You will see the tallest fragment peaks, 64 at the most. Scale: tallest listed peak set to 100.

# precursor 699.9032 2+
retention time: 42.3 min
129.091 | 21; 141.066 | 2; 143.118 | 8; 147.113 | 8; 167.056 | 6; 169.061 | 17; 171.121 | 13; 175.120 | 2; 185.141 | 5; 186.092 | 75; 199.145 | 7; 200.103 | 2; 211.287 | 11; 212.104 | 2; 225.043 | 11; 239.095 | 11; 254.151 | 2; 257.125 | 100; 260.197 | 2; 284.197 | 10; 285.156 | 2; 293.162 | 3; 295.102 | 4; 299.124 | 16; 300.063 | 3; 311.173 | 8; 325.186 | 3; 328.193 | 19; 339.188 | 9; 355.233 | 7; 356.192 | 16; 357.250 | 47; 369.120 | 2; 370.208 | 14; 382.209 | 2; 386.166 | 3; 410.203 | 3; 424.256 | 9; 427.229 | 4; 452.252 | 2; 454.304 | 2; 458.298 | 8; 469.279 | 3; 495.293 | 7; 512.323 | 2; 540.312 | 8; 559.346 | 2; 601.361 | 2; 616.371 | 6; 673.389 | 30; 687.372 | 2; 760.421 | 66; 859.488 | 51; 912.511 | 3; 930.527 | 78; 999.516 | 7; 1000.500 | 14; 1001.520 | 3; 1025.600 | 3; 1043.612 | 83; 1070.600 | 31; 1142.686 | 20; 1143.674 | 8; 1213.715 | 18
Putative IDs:
1. GQAVLAVSGGTTPLK - 0.99
Formula: C61H107N17O20
Monoisotopic mass: 1397.7878 Da
Backbone bonds with an ion: 13 of 14
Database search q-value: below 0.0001
Species: Brucella abortus
Residues the ladder does not order: G1-Q2
Assignments: 147.113 [y1] | 169.061 [b2-NH3] | 200.103 [internal-QA] | 257.125 [b3] | 260.197 [y2] | 284.197 [internal-AVL] | 328.193 [y7-H2O^2] | 355.233 [internal-AVLA] | 356.192 [b4] | 357.250 [y3] | 452.252 [b5-NH3] | 458.298 [y4] | 469.279 [b5] | 512.323 [a6] | 540.312 [b6] | 559.346 [y5] | 616.371 [y6] | 673.389 [y7] | 760.421 [y8] | 859.488 [y9] | 912.511 [y10-H2O] | 930.527 [y10] | 1025.600 [y11-H2O] | 1043.612 [y11] | 1142.686 [y12] | 1213.715 [y13]

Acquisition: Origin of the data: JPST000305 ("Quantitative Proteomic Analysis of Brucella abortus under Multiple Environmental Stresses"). Species of origin: Brucella abortus. The proteins had been digested by trypsin. Measurements were performed with Q Exactive as the instrument.